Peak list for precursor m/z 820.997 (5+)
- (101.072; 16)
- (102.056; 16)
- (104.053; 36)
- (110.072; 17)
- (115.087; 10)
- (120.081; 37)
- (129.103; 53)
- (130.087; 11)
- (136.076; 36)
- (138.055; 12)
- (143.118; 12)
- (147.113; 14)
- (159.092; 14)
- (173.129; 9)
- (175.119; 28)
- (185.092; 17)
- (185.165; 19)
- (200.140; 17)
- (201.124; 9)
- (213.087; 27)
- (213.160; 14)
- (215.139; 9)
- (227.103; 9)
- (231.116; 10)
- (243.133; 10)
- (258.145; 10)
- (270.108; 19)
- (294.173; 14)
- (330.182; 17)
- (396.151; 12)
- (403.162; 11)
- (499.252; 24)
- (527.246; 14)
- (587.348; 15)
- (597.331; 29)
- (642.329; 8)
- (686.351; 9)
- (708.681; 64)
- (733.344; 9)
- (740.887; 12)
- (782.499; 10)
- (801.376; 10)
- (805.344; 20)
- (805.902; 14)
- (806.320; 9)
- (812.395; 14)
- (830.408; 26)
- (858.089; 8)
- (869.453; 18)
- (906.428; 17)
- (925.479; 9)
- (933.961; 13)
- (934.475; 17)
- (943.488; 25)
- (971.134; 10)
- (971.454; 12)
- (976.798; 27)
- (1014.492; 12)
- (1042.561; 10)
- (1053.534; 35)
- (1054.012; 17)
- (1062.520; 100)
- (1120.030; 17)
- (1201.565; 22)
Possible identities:
#1 VLEC(cam)LASGIVMPDGSGIYDPC(cam)EKEATDAIGHLDRQQR [90%]
Mods: carbamidomethylation on C4 and carbamidomethylation on C21
Formula: C172H278N50O60S3
Protein: Interleukin enhancer-binding factor 3 (ILF3, Q12906)
Protein positions: 275-311
Species: Homo sapiens
Precursor neutral mass: 4099.949 Da
Stretches of unproven order: V1-L2, E3-A6, S7-G8, P12-S15, G16-I17, P20-C21, K23-E24, A25-D27, A28-D33, R34-Q36
Interpreted peaks: 101.072 (Q immonium), 102.056 (E immonium), 104.053 (M immonium), 110.072 (H immonium), 136.076 (Y immonium), 175.119 (y1), 185.092 (internal-PD-CO), 185.165 (a2), 213.087 (internal-PD), 213.160 (b2), 215.139 (internal-LE-CO), 231.116 (internal-VM), 243.133 (internal-LE), 258.145 (internal-EK), 270.108 (internal-PDG), 294.173 (y4 2+), 403.162 (internal-LEC(cam)), 527.246 (internal-PDGSGI), 597.331 (y10 2+), 686.351 (b6), 708.681 (y18 3+), 740.887 (y13 2+), 801.376 (y20 3+), 812.395 (b8-H2O), 830.408 (b8), 858.089 (y22 3+), 869.453 (y15 2+), 925.479 (b9-H2O), 933.961 (y16 2+), 943.488 (b9), 976.798 (y26 3+), 1042.561 (b10), 1054.012 (y18-NH3 2+), 1062.520 (y18 2+), 1120.030 (y19 2+), 1201.565 (y20 2+)

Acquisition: The sample was taken from Homo sapiens. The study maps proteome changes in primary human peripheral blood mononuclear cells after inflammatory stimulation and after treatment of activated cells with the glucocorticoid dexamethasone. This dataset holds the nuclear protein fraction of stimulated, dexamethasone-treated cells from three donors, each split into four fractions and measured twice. Sample conditions: material: peripheral blood mononuclear cells; treatment: inflammatory stimulation plus dexamethasone; extract: nuclear proteins; method: Q Exactive LC-MS/MS. Protease used: trypsin. Fragmentation method: HCD.